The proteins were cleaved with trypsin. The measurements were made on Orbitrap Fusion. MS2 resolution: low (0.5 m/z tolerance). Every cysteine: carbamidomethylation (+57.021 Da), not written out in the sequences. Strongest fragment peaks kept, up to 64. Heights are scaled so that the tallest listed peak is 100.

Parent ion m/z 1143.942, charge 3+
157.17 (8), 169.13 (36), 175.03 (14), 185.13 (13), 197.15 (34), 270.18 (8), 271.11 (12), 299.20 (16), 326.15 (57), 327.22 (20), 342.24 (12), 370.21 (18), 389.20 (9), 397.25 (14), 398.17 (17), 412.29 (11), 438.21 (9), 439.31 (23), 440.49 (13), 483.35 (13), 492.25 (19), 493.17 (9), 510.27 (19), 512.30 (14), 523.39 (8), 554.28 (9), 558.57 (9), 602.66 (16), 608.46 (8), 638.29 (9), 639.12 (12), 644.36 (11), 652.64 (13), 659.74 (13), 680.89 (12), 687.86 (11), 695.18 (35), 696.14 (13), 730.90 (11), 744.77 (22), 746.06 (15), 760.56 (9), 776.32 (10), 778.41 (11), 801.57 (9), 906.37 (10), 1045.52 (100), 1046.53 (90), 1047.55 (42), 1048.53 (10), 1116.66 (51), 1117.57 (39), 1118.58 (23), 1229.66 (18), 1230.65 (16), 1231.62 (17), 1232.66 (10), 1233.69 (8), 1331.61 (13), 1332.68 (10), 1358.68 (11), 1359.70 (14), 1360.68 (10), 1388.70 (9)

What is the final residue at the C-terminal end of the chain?
Arginine, symbol R.

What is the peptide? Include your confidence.
IAGGLAAAGIGHGDAVGVLAGFPVEIAPTAQGVWMR
Reliability: secure, 99%

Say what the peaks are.
* 157.17 = a2
* 175.03 = y1
* 185.13 = b2
* 299.20 = b4
* 412.29 = b5
* 483.35 = b6
* 492.25 = y3
* 523.39 = y9(2+)
* 554.28 = b7
* 695.18 = b17(2+)
* 776.32 = y6
* 1045.52 = y9
* 1116.66 = y10
* 1117.57 = y10 isotope
* 1229.66 = y11
* 1230.65 = y11 isotope
* 1331.61 = b16
* 1332.68 = b16 isotope
* 1358.68 = y12
* 1388.70 = b17

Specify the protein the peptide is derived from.
Putative ligase MSMEG_5435/MSMEI_5285 (MSMEG_5435, A0R3D6), residues 42 to 77.

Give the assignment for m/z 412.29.
That peak, m/z 412.29, is b5: the first 5 residues (IAGGL), charge 1+.

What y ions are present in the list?
y1, y3, y6, y9, y10, y11 and y12.